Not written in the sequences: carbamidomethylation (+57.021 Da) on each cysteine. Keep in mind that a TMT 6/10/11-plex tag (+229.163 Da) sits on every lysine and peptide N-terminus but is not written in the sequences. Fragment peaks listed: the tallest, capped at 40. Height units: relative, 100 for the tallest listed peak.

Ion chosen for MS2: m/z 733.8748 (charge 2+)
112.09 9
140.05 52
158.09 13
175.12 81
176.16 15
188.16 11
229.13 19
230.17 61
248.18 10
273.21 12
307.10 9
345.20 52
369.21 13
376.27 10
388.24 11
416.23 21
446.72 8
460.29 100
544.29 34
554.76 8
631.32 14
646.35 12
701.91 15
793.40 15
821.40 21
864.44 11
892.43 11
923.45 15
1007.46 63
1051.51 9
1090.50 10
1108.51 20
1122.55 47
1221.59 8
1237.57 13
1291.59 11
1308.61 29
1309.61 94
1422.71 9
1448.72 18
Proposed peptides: {"DAQSW(kyn)ADTLAR": "90%"}
Mods: oxidation to kynurenine on W5
Chemical formula: C59[13C]4H100N17[15N]O22
Error: -0.9 ppm
Intensity explained: 66%
Cleavages seen: 10 of 10
Precursor neutral mass: 1465.735 Da
Annotation:
175.12: y1
460.29: y4
646.35: y6
923.45: y8
1051.51: y9
1122.55: y10
345.20: b1
416.23: b2
544.29: b3
631.32: b4
821.40: b5
892.43: b6
1007.46: b7
1108.51: b8
1221.59: b9
158.09: y1-NH3
229.13: y2-NH3
1090.50: b8-H2O
388.24: a2
793.40: a5
864.44: a6
112.09: imm(R-NH3)
230.17: tag ion

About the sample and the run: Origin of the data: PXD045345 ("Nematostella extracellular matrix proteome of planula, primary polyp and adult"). Organism: Nematostella vectensis. Recorded for this sample: material: decellularized mesoglea (extracellular matrix). The protein sample was treated with trypsin for digestion. Instrument = Q Exactive.